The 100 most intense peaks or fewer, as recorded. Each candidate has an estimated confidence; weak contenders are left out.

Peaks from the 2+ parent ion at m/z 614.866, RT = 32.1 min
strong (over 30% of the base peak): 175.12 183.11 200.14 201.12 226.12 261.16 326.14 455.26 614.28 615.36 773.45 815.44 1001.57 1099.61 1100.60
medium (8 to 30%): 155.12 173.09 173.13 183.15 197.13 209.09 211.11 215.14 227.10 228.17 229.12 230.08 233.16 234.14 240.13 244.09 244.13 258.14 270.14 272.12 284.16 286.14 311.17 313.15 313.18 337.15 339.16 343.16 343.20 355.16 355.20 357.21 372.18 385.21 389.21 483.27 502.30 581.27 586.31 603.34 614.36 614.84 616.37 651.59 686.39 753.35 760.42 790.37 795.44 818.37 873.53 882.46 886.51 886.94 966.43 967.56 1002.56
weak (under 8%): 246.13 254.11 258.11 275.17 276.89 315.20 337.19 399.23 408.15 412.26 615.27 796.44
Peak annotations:
275.17 → y2
389.21 → y3
502.30 → y4
603.34 → y5
773.45 → y7
1001.57 → y9
228.17 → b2
343.20 → b3
258.14 → y2-NH3
372.18 → y3-NH3
586.31 → y5-NH3
315.20 → a3
286.14 → internal DLG
357.21 → internal KDL
1002.56 → y9 13C
Match: VKDLGLTLNQK
Est. probability: 0.99
Modifications: none; Bond coverage: 7 of 10; Order not shown by the fragments: V1-K2, G5-L6, Q10-K11

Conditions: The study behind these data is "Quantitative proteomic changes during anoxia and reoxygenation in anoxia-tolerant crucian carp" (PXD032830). Sample conditions: organism: Carassius carassius. enzyme=trypsin. Which instrument? Q Exactive.